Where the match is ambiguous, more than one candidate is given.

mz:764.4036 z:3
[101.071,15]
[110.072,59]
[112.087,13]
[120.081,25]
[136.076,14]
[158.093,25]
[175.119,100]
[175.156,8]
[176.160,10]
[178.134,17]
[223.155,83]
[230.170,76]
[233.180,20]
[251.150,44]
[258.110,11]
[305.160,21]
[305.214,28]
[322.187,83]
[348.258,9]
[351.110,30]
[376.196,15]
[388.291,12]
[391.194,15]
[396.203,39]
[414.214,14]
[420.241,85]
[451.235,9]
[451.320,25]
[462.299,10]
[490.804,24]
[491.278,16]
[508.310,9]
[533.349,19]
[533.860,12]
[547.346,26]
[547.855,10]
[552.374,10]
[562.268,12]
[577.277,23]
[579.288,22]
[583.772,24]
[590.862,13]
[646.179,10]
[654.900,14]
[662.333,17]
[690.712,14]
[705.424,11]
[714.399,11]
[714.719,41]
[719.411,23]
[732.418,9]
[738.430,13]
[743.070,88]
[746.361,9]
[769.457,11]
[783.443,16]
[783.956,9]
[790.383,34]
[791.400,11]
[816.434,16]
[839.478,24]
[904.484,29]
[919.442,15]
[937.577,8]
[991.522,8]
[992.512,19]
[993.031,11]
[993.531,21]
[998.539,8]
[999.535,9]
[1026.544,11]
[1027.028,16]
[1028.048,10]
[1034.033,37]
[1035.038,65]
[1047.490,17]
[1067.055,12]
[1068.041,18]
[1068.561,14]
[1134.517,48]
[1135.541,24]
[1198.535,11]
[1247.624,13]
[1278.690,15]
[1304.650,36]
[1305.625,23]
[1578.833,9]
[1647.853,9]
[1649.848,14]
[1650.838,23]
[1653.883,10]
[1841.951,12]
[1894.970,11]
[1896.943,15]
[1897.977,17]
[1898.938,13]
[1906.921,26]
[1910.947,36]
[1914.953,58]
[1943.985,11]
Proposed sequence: [+304.2071]-DAK[+304.2071]GISQEQM[+15.9949]QEFR, near certain, 99%
Modifications: a TMTpro tag on the N-terminus, a TMTpro tag on K3 and oxidation on M10 | Calculated monoisotopic mass: 2290.1873 Da | Precursor error: +0.7 ppm | Matched intensity: 33% | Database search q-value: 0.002 | Protein: Alpha-actinin-4 (ACTN4, O43707) | Position in protein: 758-771 | Organism: Homo sapiens | Observed mass: 2290.189 Da | Stretches of unproven order: Q7-E8
Marked peaks: imm(Q) (101.07); imm(R-NH3) (112.09); imm(F) (120.08); y(1)-NH3 (158.09); y(1) (175.12); y(2)-NH3 (305.16); cleaved tag (305.21); y(2) (322.19); b(1) (420.24); y(3) (451.24); b(3)(2+) (462.30); b(4)(2+) (490.80); b(2) (491.28); b(5)(2+) (547.35); y(4)-NH3 (562.27); y(4) (579.29); b(6)(2+) (590.86); b(8)(2+) (719.41); prec-CH4SO(3+) (743.07); b(9)(2+) (783.44); y(6)-CH4SO (790.38); y(8)-CH4SO (1047.49); y(9)-CH4SO (1134.52)

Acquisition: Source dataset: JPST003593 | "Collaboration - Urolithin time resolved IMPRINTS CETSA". The sample was obtained from Homo sapiens. The protease used was trypsin. For these measurements the instrument was Q Exactive and fragmentation was done by HCD.